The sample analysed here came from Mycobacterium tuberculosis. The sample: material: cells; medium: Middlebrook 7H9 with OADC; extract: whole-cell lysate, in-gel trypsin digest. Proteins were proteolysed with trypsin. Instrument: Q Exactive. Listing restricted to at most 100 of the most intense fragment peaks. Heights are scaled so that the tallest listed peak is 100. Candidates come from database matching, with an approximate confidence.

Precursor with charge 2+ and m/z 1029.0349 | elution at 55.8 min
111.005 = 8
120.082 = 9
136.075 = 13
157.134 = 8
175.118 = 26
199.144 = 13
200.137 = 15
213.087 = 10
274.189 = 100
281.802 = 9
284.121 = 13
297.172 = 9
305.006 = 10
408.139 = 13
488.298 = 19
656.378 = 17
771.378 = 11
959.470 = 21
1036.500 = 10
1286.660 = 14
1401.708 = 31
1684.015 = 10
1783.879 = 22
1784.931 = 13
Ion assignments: 175.118 [y1 +R]; 274.189 [y2 +V]; 656.378 [y6]; 1286.660 [b12]; 1401.708 [b13 +D]; 1783.879 [b17]; 157.134 [a2]; 213.087 [int. PD]; 120.082 [F immonium]
What it could be:
* AISFRPTADLVDDIGPDVR	60%
Observed mass: 2056.055 Da